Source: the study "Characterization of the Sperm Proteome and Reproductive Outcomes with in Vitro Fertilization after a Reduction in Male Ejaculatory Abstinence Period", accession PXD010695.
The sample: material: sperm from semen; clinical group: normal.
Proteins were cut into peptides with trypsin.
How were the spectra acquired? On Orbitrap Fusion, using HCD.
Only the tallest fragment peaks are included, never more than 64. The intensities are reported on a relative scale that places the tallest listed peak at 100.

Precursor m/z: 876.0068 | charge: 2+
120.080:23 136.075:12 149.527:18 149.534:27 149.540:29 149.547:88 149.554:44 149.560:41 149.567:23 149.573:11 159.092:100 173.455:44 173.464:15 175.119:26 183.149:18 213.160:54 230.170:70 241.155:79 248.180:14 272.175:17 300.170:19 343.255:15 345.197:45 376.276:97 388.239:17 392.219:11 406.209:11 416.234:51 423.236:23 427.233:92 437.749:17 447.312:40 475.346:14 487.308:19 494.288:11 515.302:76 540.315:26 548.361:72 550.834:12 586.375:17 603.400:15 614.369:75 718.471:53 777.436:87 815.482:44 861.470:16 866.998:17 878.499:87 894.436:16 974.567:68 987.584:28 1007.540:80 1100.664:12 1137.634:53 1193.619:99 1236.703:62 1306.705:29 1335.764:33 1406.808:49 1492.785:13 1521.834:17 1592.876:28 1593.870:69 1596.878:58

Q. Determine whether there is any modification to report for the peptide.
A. Modified: yes (a TMT 6/10/11-plex tag on the N-terminus).

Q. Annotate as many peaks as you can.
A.
mz,ion
175.12,y1 +R
423.24,y3 +FT
974.57,y8
1137.63,y9 +Y
1236.70,y10 +V
1335.76,y11 +V
1406.81,y12 +A
345.20,b1 +[TMT6plex]-D
416.23,b2 +A
515.30,b3 +V
614.37,b4 +V
777.44,b5 +Y
987.58,b7 +PI
1100.66,b8 +L
406.21,y3-NH3
388.24,a2
487.31,a3
586.38,a4
867.00,parent-H2O^2+
120.08,imm(F)
136.08,imm(Y)
230.17,cleaved tag

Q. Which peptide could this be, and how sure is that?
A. [TMT6plex]-DAVVYPILVEFTR
Conf.: 0.90